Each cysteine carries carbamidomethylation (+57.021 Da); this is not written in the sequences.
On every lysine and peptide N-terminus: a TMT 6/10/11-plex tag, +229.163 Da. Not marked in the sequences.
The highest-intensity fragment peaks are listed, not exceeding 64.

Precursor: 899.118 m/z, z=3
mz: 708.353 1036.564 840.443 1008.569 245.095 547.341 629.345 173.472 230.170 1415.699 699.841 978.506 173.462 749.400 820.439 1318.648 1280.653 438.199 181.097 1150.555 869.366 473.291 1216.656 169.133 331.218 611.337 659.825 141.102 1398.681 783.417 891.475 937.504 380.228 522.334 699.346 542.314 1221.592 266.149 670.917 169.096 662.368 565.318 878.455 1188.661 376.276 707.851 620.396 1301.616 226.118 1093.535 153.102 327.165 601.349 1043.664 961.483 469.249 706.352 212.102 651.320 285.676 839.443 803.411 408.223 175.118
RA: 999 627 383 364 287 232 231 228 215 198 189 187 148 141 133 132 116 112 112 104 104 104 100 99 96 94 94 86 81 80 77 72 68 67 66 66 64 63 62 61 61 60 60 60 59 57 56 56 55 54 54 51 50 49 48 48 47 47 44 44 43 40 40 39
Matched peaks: y3+ = 547.341; y4+ = 662.368; y5+ = 749.400; y6+ = 820.439; y7+ = 891.475; y8+ = 978.506; y9+ = 1093.535; y10+ = 1150.555; y11+ = 1221.592; y12+ = 1318.648; y12++ = 659.825; y13+ = 1415.699; y13++ = 708.353; b1+ = 331.218; b3+ = 542.314; b4+ = 629.345; b6+ = 783.417; b7+ = 840.443; b8+ = 937.504; b9+ = 1036.564; b11+ = 1280.653; y2-NH3+ = 473.291; y6-NH3+ = 803.411; y8-NH3+ = 961.483; y12-NH3+ = 1301.616; y13-NH3+ = 1398.681; y13-H2O++ = 699.346; y13-NH3++ = 699.841; b4-H2O+ = 611.337; b11-CH4SO+ = 1216.656; a4+ = 601.349; a9+ = 1008.569; int PA-CO = 141.102; int PA = 169.096; int PN = 212.102; int PAG = 226.118; int PM(+15.99) = 245.095; int PPA = 266.149; int PGGPV = 408.223; int PPAGD = 438.199; cleaved tag = 230.170
What it could be:
1. TPNSPGGPVPM(+15.99)PPAGDSAASDGKN [99%]
Modified residues: oxidation on M11
Molecular formula: C108[13C]8H185N29[15N]2O40S
Monoisotopic mass: 2694.3325 Da
Cleavages seen: 18 of 23
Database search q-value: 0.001
Organism: Chaetomium thermophilum

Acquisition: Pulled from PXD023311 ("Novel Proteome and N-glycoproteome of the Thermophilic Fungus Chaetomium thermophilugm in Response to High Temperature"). Sample species: Thermochaetoides thermophila. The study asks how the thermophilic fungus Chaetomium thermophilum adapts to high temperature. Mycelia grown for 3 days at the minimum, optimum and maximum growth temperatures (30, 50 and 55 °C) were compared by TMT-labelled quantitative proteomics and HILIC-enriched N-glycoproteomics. Sample details: strain: CGMCC 3.17990; material: mycelium; medium: CCM medium; time: 3 days growth; temperature: 30, 50 and 55 °C mixed in one TMT set; fraction: 1. Peptides were produced with trypsin as the protease. Tandem mass spectra were obtained on Q Exactive Plus by means of HCD fragmentation.